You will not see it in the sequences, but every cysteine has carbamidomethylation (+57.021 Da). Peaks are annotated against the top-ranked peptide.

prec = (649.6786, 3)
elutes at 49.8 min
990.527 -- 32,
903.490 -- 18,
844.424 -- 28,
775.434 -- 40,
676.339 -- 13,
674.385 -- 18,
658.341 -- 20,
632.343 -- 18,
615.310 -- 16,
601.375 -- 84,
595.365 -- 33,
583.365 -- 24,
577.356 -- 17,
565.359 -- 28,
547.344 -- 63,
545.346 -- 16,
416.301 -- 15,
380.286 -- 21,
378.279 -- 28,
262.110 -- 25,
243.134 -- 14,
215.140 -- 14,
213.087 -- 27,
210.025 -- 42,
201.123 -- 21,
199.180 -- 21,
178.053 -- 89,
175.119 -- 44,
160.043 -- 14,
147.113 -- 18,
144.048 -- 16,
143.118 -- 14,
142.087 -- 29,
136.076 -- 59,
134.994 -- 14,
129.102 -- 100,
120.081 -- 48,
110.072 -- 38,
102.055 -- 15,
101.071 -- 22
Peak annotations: 175.119 -> y1 +R | 416.301 -> y3 +KL | 545.346 -> y4 +E | 674.385 -> y5 +E | 775.434 -> y6 +T | 903.490 -> y7 +Q | 990.527 -> y8 +S | 658.341 -> y11++ +PDL | 632.343 -> b5 | 844.424 -> b7 +PD | 615.310 -> b5-NH3 | 101.071 -> Q immonium | 102.055 -> E immonium | 120.081 -> F immonium
Top hit: KFLENPDLSQTEEKLR
How sure: 99%
Lower-ranked matches: none in contention
Mods: none
Chemical formula: C85H139N23O29
Backbone bonds with an ion: 9 of 15
Protein: Ribosome assembly protein METTL17, mitochondrial (METTL17, Q9H7H0)
Protein positions: 116-131
Taxon: Homo sapiens
Measured neutral mass: 1946.014 Da

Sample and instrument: Sampled organism(s): Homo sapiens. Experimental condition: material: colon tissue; method: LC-MS/MS, Q Exactive HF. Protein digestion was performed with trypsin. Fragmentation was carried out by HCD.